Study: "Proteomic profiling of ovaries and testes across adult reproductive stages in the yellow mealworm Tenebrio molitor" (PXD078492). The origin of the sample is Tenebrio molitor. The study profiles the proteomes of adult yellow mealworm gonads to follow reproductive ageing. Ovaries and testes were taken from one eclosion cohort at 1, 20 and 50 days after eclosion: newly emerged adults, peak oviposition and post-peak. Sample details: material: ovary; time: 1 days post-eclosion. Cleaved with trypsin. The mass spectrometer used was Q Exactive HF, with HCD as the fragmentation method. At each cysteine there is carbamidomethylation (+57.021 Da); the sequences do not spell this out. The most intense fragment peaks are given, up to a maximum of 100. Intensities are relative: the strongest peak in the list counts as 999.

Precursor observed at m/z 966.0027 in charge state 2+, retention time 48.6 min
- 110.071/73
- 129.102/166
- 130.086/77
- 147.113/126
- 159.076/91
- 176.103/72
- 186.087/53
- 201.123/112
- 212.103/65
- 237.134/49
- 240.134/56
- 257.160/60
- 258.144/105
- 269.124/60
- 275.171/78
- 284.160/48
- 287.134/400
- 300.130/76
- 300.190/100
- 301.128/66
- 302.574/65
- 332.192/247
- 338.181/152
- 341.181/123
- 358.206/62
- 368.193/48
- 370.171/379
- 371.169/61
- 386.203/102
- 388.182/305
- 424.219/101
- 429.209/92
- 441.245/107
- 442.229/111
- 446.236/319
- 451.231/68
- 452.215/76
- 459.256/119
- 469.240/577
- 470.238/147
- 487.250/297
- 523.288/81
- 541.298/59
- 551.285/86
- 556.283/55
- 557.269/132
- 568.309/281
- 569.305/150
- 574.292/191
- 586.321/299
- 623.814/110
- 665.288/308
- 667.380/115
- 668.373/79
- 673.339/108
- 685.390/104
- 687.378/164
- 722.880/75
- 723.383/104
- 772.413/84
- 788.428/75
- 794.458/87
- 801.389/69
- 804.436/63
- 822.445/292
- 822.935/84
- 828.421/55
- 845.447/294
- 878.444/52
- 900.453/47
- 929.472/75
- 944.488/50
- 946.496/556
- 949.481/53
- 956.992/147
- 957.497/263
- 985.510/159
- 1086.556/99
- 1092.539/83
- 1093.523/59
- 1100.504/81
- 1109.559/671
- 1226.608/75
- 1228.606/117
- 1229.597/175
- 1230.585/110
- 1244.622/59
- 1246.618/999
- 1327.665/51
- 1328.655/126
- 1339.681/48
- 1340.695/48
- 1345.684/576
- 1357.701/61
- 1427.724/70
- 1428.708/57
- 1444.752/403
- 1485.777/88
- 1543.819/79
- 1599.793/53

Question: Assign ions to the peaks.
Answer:
y1 147.11
y2 275.17
y3 332.19
y4 446.24
y5 574.29
y6 687.38
y7 788.43
y8 845.45
y9 946.50
y10 1109.56
y11 1246.62
y11²⁺ 623.81
y12 1345.68
y12²⁺ 673.34
y13 1444.75
y13²⁺ 722.88
y14 1543.82
y14²⁺ 772.41
y15²⁺ 822.94
b2 159.08
b3 287.13
b4 388.18
b5 487.25
b6 586.32
b7 685.39
b8 822.45
b9 985.51
b10 1086.56
b12 1244.62
b13 1357.70
b14 1485.78
y1-H2O 129.10
y1-NH3 130.09
y2-H2O 257.16
y2-NH3 258.14
y4-NH3 429.21
y5-NH3 557.27
y8-NH3 828.42
y9-NH3 929.47
y10-NH3 1092.54
y11-H2O 1228.61
y11-NH3 1229.60
y12-H2O 1327.67
y12-NH3 1328.66
y13-NH3 1427.72
b3-H2O 269.12
b4-H2O 370.17
b5-H2O 469.24
b6-H2O 568.31
b7-H2O 667.38
b8-H2O 804.44
b12-H2O 1226.61
a5 459.26
prec-H2O²⁺ 956.99
prec-NH3²⁺ 957.50
int(GQ) 186.09
int(TV) 201.12
int(VH) 237.13
int(QNG) 300.13
int(TVV) 300.19
int(HY) 301.13
int(GQTV) 386.20
immonium H 110.07
y13²⁺ iso1 723.38

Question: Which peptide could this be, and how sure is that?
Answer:
  TGQTVVVHYTGTLQNGQK	very strong, 99%

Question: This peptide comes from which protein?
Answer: peptidylprolyl isomerase (GEV33_013567, A0A8J6H6X2), residues 19 to 36.